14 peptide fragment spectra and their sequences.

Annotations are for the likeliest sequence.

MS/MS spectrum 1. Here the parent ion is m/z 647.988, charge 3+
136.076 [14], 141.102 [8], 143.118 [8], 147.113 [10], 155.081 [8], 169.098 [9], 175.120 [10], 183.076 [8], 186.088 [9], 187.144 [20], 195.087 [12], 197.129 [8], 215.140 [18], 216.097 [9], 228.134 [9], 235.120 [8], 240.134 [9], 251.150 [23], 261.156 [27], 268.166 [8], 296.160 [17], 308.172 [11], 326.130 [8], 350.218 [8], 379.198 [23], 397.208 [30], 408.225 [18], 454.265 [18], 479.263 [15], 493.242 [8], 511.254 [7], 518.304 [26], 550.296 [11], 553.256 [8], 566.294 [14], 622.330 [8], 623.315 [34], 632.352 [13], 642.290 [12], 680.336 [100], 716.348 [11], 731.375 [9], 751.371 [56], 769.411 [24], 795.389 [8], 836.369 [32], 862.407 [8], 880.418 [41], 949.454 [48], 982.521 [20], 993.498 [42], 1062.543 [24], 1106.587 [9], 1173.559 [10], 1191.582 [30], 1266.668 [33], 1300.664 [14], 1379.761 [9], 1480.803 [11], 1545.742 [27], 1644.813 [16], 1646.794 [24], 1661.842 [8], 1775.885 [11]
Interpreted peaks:
  147.11 y1
  261.16 y2
  408.23 y3
  479.26 y4
  240.13 y4^2
  566.29 y5
  623.32 y6
  680.34 y7
  751.37 y8
  880.42 y9
  993.50 y10
  1106.59 y11
  622.33 y12^2
  1300.66 y13
  716.35 y14^2
  1545.74 y15
  1646.79 y16
  183.08 b2
  296.16 b3
  397.21 b4
  511.25 b5
  642.29 b6
  836.37 b8
  949.45 b9
  1062.54 b10
  1191.58 b11
  862.41 y9-H2O
  379.20 b4-H2O
  493.24 b5-H2O
  155.08 a2
  268.17 a3
  186.09 int AGG
  187.14 int LT-CO
  195.09 int GH
  197.13 int LT-H2O
  215.14 int LT
  216.10 int TN
  251.15 int HI
  308.17 int GHI
  326.13 int MGH
Peptide call: (-17.03)-QALTNMGHILEAGGSAFNK (0.99)

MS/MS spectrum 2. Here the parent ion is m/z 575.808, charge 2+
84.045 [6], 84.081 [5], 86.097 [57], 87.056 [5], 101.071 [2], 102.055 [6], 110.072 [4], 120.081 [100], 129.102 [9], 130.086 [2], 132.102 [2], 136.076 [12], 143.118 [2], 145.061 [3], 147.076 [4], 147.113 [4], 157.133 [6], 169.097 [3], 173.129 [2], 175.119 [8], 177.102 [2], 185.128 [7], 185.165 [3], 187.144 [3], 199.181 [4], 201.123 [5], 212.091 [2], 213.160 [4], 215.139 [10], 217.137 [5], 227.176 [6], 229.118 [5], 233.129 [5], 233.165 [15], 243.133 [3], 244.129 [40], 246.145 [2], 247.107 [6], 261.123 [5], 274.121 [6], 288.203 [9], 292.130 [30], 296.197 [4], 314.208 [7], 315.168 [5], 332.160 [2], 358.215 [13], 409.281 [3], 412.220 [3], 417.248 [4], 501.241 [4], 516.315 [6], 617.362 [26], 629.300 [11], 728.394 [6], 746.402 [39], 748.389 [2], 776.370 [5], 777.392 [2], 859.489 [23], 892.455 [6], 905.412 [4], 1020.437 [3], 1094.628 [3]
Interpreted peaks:
  175.12 y1
  288.20 y2
  417.25 y3
  516.32 y4
  617.36 y5
  746.40 y6
  859.49 y7
  145.06 b2
  292.13 b3
  728.39 y6-H2O
  274.12 b3-H2O
  173.13 int TV-CO
  201.12 int TV
  215.14 int LE-CO
  229.12 int VE
  243.13 int LE
  84.05 imm(E-H2O)
  86.10 imm(L/I)
  102.06 imm(E)
  120.08 imm(F)
Peptide call: SGFLETVELR (0.99)

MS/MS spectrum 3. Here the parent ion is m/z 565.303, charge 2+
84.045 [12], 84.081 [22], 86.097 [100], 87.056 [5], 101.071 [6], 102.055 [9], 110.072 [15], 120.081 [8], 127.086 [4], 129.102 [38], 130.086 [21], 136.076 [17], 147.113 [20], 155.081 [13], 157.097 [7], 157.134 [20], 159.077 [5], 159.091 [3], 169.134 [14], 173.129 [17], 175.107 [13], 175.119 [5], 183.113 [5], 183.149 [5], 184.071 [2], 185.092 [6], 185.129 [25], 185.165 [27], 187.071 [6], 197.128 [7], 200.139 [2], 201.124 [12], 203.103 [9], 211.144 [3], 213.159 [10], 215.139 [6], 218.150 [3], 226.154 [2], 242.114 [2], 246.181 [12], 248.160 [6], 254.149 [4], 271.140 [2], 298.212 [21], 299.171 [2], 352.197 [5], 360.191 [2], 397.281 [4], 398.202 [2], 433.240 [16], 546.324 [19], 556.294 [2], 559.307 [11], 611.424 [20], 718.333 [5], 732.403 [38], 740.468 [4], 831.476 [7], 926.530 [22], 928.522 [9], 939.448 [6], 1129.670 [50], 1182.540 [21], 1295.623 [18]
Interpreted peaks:
  147.11 y1
  218.15 y2
  433.24 y4
  546.32 y5
  732.40 y6
  831.48 y7
  928.52 y8
  398.20 b5
  129.10 y1-H2O
  130.09 y1-NH3
  200.14 y2-H2O
  201.12 y2-NH3
  184.07 b3-H2O
  556.29 parent-H2O^2
  242.11 int SGP
  254.15 int GPV
  84.05 imm(Q-NH3)
  84.08 imm(K-NH3)
  86.10 imm(L/I)
  101.07 imm(Q)
  159.09 imm(W)
Peptide call: GSGPVWISQAK (0.99)

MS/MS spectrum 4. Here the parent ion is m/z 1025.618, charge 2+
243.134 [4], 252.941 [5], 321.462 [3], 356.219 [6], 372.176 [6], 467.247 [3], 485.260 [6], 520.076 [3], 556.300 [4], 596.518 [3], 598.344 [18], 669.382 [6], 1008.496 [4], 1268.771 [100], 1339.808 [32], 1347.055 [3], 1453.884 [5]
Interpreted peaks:
  1268.77 y12
  1339.81 y13
  243.13 b2
  372.18 b3
  485.26 b4
  598.34 b5
  467.25 b4-H2O
  356.22 int LEI
Peptide call: ELEILIAPGGIVPVLTFLR (0.90)

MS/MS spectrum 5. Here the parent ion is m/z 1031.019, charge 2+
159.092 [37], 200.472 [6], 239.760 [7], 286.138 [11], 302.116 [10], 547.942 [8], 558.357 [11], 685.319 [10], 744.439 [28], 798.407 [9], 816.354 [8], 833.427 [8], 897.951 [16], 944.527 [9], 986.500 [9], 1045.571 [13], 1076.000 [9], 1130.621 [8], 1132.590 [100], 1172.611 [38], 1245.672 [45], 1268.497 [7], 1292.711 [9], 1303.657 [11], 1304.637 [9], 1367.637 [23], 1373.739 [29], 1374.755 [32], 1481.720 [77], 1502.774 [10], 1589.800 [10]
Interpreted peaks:
  558.36 y6
  744.44 y7
  944.53 y9
  1045.57 y10
  1132.59 y11
  1245.67 y12
  1373.74 y14
  1502.77 y15
  1589.80 y16
  286.14 b3
  816.35 b8
  159.09 imm(W)
Peptide call: GLDWSEGAISTAEWGGALLK (0.99)

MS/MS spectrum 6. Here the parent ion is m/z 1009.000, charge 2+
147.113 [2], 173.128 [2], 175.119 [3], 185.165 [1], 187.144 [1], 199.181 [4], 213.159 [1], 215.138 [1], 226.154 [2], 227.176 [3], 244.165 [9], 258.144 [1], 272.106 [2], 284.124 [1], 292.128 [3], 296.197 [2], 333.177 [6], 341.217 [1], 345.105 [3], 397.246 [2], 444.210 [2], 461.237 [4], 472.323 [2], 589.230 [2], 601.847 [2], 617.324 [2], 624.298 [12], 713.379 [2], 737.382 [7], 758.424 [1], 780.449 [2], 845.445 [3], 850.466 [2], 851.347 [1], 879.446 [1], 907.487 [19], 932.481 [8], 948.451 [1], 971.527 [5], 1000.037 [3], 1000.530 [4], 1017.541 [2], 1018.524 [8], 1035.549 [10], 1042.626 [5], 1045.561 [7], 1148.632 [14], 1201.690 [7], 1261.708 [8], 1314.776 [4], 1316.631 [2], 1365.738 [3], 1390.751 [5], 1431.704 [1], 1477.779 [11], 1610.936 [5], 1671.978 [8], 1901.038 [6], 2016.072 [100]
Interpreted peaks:
  147.11 y1
  333.18 y3
  461.24 y4
  624.30 y5
  737.38 y6
  850.47 y7
  907.49 y8
  1035.55 y9
  1148.63 y10
  1261.71 y11
  1390.75 y12
  1477.78 y13
  258.14 y2-H2O
  444.21 y4-NH3
  1017.54 y9-H2O
  1018.52 y9-NH3
  272.11 b3-H2O
Peptide call: GTMSYSELLQGLLYQGEK (0.99)

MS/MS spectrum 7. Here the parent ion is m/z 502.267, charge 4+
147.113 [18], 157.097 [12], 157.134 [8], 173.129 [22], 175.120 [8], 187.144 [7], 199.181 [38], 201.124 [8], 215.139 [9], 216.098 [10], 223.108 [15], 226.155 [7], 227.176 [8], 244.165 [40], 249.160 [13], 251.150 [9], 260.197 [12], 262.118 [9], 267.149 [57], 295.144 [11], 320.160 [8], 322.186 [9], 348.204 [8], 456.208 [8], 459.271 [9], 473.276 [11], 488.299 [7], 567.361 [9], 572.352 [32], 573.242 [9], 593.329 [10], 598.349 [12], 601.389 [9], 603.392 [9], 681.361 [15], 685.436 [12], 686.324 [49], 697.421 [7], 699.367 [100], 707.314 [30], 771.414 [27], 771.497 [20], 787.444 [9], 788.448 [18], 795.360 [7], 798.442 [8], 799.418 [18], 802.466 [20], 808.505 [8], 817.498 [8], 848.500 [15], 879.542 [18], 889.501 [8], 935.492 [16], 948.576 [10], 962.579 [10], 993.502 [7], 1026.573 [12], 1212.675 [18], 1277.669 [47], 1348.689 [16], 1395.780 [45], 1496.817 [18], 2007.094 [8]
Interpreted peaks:
  147.11 y1
  244.17 y2
  473.28 y5
  699.37 y7
  798.44 y8
  935.49 y9
  593.33 y11^2
  1395.78 y13
  1496.82 y14
  295.14 b2
  226.16 y2-H2O
  681.36 y7-H2O
  267.15 a2
  348.20 int PIH
  456.21 int PEGAT
  598.35 int PIHLH
Peptide call: FFNTTPIHLHVPEGATPK (0.99)

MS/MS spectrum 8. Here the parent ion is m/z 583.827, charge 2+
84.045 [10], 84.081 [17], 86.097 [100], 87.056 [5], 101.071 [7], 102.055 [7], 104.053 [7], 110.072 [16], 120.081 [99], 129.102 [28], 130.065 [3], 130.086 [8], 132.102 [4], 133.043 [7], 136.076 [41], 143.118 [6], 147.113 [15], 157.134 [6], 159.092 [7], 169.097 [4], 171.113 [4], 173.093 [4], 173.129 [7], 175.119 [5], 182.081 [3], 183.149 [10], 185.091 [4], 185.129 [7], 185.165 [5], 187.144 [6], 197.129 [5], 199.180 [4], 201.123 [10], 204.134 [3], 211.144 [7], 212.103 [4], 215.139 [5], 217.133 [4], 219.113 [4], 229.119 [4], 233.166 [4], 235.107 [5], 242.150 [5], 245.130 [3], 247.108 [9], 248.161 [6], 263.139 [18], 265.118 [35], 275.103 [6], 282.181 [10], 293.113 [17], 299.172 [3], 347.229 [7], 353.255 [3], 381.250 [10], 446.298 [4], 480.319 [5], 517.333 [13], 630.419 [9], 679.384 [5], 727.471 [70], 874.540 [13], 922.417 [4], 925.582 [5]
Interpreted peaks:
  147.11 y1
  248.16 y2
  347.23 y3
  446.30 y4
  517.33 y5
  630.42 y6
  727.47 y7
  874.54 y8
  293.11 b2
  129.10 y1-H2O
  130.09 y1-NH3
  275.10 b2-H2O
  102.06 a1
  265.12 a2
  143.12 int AV-CO
  157.13 int LA-CO
  171.11 int AV
  173.13 int VT-CO
  183.15 int PL-CO
  185.13 int LA
  201.12 int VT
  211.14 int PL
  217.13 int FP-CO
  245.13 int FP
  282.18 int PLA
  381.25 int PLAV
  480.32 int PLAVV
  84.05 imm(E-H2O)
  84.08 imm(K-NH3)
  86.10 imm(L/I)
  120.08 imm(F)
  136.08 imm(Y)
Peptide call: EYFPLAVVTK (0.99)

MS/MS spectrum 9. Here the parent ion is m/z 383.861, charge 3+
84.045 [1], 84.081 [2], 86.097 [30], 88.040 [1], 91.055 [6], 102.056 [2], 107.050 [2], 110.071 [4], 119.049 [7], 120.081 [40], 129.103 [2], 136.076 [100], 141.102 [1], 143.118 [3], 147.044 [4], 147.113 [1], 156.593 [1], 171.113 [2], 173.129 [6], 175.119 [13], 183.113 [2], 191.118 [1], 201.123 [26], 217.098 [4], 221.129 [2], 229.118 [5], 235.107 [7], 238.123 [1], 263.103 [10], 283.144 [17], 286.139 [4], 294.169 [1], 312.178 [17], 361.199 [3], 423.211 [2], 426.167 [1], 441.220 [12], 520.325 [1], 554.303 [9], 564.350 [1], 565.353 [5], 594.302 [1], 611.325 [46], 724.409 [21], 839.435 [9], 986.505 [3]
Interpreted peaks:
  175.12 y1
  312.18 y2
  156.59 y2^2
  441.22 y3
  554.30 y4
  611.33 y5
  724.41 y6
  839.44 y7
  986.51 y8
  426.17 b3
  294.17 y2-H2O
  423.21 y3-H2O
  594.30 y5-NH3
  283.14 a2
  143.12 int LG-CO
  171.11 int LG
  201.12 int DL-CO
  229.12 int DL
  235.11 int FD-CO
  263.10 int FD
  286.14 int DLG
  84.05 imm(E-H2O)
  86.10 imm(L/I)
  88.04 imm(D)
  102.06 imm(E)
  110.07 imm(H)
  120.08 imm(F)
  136.08 imm(Y)
Peptide call: YFDLGLEHR (0.99)

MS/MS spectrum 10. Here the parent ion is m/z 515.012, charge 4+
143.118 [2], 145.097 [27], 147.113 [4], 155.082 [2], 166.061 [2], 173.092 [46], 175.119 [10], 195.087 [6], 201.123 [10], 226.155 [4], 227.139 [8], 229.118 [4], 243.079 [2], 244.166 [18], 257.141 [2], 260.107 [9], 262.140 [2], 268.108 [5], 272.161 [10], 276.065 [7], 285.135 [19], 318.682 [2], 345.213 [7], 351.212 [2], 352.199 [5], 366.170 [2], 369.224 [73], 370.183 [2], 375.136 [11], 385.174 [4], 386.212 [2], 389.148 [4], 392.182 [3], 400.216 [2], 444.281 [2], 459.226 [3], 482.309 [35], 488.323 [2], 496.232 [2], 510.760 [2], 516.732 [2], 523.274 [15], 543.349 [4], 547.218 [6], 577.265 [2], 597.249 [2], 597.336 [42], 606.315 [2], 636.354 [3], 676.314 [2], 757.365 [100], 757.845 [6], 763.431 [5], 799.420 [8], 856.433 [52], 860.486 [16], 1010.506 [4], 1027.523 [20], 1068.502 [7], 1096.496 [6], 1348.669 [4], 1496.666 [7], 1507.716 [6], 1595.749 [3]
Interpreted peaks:
  147.11 y1
  244.17 y2
  345.21 y3
  444.28 y4
  543.35 y5
  763.43 y7
  860.49 y8
  285.14 b2
  1096.50 b9
  366.17 b9^3
  676.31 b12^2
  757.85 b13^2
  226.16 y2-H2O
  227.14 y2-NH3
  1496.67 b13-H2O
  1595.75 b14-H2O
  257.14 a2
  1068.50 a9
  510.76 parent-NH3^4
Peptide call: FHKPGDNYHTPGYVVTPK (0.99)

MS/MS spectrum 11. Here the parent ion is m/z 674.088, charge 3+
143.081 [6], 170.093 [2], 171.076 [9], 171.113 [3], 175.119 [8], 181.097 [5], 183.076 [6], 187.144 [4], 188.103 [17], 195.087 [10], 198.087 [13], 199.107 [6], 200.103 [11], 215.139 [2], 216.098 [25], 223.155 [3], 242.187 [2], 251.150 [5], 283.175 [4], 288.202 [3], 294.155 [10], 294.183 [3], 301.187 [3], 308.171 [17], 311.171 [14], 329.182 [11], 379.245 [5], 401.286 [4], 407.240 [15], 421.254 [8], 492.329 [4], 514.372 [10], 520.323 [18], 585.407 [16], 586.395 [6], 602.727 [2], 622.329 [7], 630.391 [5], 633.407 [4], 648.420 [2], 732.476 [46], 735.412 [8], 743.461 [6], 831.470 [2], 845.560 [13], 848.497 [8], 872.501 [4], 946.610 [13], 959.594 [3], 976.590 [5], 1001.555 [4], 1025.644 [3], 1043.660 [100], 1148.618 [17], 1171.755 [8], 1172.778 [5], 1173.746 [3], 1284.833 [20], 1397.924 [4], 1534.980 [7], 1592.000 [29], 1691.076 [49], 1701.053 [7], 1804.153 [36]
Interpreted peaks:
  175.12 y1
  288.20 y2
  401.29 y3
  514.37 y4
  585.41 y5
  732.48 y6
  845.56 y7
  946.61 y8
  1043.66 y9
  1171.76 y10
  1284.83 y11
  1397.92 y12
  1534.98 y13
  1592.00 y14
  1691.08 y15
  1804.15 y16
  216.10 b2
  329.18 b3
  622.33 b6
  735.41 b7
  848.50 b8
  976.59 b9
  1025.64 y9-H2O
  198.09 b2-H2O
  311.17 b3-H2O
  831.47 b8-NH3
  188.10 a2
  301.19 a3
  171.11 int PT-CO
  181.10 int PT-H2O
  187.14 int TI-CO
  195.09 int GH
  199.11 int PT
  215.14 int TI
  223.16 int HI-CO
  242.19 int LK
  251.15 int HI
  294.16 int VGH
  308.17 int GHI
  407.24 int IVGH
  421.25 int GHIL
  492.33 int HILK
Peptide call: NTIVGHILKPTIFALLLR picked at isotope +1 (0.90)

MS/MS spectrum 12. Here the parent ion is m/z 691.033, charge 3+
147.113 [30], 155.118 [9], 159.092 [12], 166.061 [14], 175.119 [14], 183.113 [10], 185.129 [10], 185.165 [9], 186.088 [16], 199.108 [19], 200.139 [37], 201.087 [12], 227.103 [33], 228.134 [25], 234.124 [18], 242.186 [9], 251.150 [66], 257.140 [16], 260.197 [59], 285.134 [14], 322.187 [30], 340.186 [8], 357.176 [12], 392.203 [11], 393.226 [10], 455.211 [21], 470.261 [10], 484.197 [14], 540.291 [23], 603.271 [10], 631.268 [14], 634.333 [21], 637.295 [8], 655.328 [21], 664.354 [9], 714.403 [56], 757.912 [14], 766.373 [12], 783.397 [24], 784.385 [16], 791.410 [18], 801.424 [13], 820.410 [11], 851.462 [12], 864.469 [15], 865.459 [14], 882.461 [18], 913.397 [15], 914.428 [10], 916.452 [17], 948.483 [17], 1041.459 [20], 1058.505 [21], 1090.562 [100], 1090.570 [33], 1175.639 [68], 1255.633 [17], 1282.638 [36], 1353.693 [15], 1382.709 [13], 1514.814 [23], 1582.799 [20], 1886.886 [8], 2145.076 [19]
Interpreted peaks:
  147.11 y1
  664.35 y6
  864.47 y8
  1090.56 y10
  801.42 y15^2
  228.13 b2
  357.18 b3
  470.26 b4
  783.40 b7
  882.46 b8
  766.37 b7-NH3
  200.14 a2
Peptide call: NLEIANQVVPESLMALAMK (0.99)

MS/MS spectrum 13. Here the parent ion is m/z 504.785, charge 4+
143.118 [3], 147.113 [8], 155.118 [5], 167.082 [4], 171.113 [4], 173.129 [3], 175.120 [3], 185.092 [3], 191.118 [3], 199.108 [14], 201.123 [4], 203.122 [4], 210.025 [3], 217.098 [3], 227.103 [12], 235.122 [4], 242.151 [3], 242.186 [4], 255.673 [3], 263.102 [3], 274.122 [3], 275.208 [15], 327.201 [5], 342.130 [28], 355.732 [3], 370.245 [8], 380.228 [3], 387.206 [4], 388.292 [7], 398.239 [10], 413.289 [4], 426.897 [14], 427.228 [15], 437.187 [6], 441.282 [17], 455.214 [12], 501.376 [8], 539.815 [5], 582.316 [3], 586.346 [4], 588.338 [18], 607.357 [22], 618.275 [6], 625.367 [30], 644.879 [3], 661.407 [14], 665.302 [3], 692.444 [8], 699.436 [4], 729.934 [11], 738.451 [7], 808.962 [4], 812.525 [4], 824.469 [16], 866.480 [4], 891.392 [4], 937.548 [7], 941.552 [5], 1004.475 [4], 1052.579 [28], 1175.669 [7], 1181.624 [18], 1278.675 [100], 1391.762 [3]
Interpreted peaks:
  147.11 y1
  275.21 y2
  388.29 y3
  501.38 y4
  661.41 y5
  824.47 y6
  937.55 y7
  1052.58 y8
  1181.62 y9
  1278.68 y10
  426.90 y10^3
  1391.76 y11
  370.25 b4
  441.28 b5
  625.37 b7
  738.45 b8
  582.32 y9-H2O^2
  607.36 b7-H2O
  413.29 a5
  143.12 int GL-CO
  167.08 int PS-H2O
  171.11 int GL
  173.13 int SL-CO
  185.09 int PS
  199.11 int PE-CO
  201.12 int SL
  227.10 int PE
  242.15 int GLA
  242.19 int IK
  274.12 int C(+57.02)L
  342.13 int PED
  387.21 int C(+57.02)LI
  437.19 int LYC(+57.02)
  455.21 int LPED
  618.28 int PEDLY
  427.23 y10^3 isotope
Peptide call: AKGLAPSLPEDLYC(+57.02)LIKK (0.99)

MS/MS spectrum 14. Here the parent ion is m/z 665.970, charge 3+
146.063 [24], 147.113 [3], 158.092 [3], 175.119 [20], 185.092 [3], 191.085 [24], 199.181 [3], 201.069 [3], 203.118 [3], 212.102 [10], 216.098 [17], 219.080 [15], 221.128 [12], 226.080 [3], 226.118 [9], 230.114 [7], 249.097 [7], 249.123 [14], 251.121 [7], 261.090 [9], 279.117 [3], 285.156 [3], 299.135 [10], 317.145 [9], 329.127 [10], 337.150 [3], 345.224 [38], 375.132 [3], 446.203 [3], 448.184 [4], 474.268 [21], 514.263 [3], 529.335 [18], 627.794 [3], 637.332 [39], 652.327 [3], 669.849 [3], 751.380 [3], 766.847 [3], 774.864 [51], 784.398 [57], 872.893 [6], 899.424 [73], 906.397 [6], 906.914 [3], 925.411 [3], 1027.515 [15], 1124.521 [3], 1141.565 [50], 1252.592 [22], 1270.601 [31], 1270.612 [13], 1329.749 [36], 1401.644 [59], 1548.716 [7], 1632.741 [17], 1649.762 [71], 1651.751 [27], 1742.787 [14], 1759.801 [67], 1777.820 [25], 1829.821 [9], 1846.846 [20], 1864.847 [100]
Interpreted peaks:
  175.12 y1
  345.22 y3
  474.27 y4
  637.33 y5
  784.40 y6
  899.42 y7
  1027.52 y8
  514.26 y8^2
  1141.57 y9
  1270.60 y10
  1401.64 y11
  1548.72 y12
  774.86 y12^2
  1649.76 y13
  1777.82 y14
  1864.85 y15
  219.08 b2
  448.18 b4
  158.09 y1-NH3
  1252.59 y10-H2O
  1632.74 y13-NH3
  1759.80 y14-H2O
  1846.85 y15-H2O
  201.07 b2-H2O
  329.13 b3-H2O
  191.09 a2
  212.10 int QT-H2O
  216.10 int SQ
  221.13 int TF-CO
  230.11 int QT
  249.12 int TF
  251.12 int FM-CO
  261.09 int ME
  279.12 int FM
  299.14 int SQT-H2O
  317.15 int SQT
  375.13 int MEN
Peptide call: MSQTFMENKDFYEGIR (0.99)

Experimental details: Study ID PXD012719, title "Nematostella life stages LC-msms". Organism of origin: Nematostella vectensis. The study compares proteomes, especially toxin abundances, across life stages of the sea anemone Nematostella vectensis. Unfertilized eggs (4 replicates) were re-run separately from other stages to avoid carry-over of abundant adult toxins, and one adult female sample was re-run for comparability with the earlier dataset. For digestion, trypsin was used. What were the spectra measured on? Q Exactive. Fragment peaks have been charge-reduced to 1+ wherever their charge could be determined.